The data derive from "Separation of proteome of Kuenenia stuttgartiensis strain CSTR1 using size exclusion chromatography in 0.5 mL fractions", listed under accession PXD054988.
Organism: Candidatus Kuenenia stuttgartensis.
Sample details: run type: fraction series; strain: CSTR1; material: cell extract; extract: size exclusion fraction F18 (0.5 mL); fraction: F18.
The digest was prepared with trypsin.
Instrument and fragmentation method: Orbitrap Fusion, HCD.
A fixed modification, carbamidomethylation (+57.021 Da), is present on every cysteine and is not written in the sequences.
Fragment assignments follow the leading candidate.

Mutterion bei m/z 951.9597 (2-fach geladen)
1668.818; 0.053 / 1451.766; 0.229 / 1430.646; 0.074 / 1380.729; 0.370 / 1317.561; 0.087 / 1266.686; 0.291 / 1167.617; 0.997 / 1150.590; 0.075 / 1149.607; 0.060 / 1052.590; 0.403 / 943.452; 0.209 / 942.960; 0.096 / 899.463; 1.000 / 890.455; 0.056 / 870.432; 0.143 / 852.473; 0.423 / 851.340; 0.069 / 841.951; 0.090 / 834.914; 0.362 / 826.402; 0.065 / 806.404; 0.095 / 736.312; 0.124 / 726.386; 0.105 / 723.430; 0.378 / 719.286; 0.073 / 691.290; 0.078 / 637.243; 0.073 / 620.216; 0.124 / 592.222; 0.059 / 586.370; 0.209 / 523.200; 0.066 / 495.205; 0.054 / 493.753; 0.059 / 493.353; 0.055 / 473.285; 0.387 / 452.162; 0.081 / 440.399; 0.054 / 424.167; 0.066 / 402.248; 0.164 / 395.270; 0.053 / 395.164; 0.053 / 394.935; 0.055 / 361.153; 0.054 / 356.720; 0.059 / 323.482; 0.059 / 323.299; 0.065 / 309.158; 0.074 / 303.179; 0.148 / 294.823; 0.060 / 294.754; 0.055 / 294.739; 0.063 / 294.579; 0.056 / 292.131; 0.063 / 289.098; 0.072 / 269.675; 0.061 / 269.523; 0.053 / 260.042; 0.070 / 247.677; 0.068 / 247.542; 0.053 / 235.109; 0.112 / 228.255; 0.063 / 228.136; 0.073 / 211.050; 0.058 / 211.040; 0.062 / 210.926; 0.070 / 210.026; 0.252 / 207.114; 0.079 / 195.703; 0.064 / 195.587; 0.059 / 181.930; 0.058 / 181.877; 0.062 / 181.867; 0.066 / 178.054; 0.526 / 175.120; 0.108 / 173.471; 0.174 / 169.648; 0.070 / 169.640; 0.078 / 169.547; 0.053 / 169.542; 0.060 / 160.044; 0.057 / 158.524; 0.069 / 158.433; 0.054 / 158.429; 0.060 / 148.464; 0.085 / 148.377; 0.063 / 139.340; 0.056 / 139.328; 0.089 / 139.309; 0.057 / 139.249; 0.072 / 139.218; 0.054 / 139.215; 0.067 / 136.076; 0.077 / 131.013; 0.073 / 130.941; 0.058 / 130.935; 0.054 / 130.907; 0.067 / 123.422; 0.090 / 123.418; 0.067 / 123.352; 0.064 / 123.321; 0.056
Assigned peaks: 175.120 -> y1 | 303.179 -> y2 | 402.248 -> y3 | 473.285 -> y4 | 586.370 -> y5 | 723.430 -> y6 | 852.473 -> y7 | 1052.590 -> y9 | 1167.617 -> y10 | 1266.686 -> y11 | 1380.729 -> y12 | 1451.766 -> y13 | 726.386 -> y13++ | 806.404 -> y14++ | 1668.818 -> y15 | 834.914 -> y15++ | 870.432 -> y16++ | 235.109 -> b2 | 292.131 -> b3 | 452.162 -> b4 | 523.200 -> b5 | 637.243 -> b6 | 736.312 -> b7 | 851.340 -> b8 | 1317.561 -> b12 | 1430.646 -> b13 | 1149.607 -> y10-H2O | 1150.590 -> y10-NH3 | 826.402 -> y15-NH3++ | 620.216 -> b6-NH3 | 719.286 -> b7-NH3 | 207.114 -> a2 | 424.167 -> a4 | 495.205 -> a5 | 942.960 -> p-H2O++ | 943.452 -> p-NH3++ | 228.136 -> internal VQ | 289.098 -> internal AGC | 136.076 -> Y immonium
Best match: YAGCANVDTVEHLAVQR, 0.99
Modified residues: only the fixed ones; Mass error: -0.3 ppm; Cleavages seen: 15 of 16; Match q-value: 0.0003; From protein: Serine hydroxymethyltransferase (glyA, A0A2C9CE24); Position in protein: 61-77; Organism: Kuenenia stuttgartiensis; Measured neutral mass: 1901.905 Da; Specificity: one end was not made by the enzyme